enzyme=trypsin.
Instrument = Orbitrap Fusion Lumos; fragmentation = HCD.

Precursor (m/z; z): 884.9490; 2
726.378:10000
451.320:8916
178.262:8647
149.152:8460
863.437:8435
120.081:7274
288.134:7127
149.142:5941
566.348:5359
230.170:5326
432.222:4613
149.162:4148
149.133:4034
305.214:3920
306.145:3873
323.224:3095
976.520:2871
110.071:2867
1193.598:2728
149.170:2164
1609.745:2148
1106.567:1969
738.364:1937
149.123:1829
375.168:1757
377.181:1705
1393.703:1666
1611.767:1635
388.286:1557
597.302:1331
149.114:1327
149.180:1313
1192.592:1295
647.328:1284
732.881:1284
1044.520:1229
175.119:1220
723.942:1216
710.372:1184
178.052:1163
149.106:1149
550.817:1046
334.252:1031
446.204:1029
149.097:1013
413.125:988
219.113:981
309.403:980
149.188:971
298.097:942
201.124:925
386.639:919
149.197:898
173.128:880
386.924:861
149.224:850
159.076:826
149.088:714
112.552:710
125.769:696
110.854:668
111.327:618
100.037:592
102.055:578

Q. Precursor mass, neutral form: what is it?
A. It is 1767.883 Da, since (m/z − 1.00728) × 2 gives that value.

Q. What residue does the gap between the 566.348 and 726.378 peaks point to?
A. The interval measures 160.030 and matches cysteine (C) with carbamidomethylation, residue mass 160.031.

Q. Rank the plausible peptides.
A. GTFASLSELHC(cam)DK(tmtpro), almost certain

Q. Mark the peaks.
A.
* 451.320 = y1
* 566.348 = y2
* 726.378 = y3
* 863.437 = y4
* 976.520 = y5
* 1192.592 = y7
* 159.076 = b2
* 306.145 = b3
* 377.181 = b4
* 288.134 = b3-H2O
* 446.204 = b5-H2O
* 413.125 = HC(cam)D internal
* 102.055 = imm(E)
* 110.071 = imm(H)
* 120.081 = imm(F)
* 305.214 = intact tag

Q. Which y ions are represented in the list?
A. y1, y2, y3, y4, y5 and y7.

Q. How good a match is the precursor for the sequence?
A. Error in ppm: +2.7 (calculated m/z 884.9466).

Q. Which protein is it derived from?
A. Hemoglobin subunit beta-2 (Hbb-b2, P02089), residues 84 to 96 (not unique: other genes encoding it, 5).

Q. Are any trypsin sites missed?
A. Zero.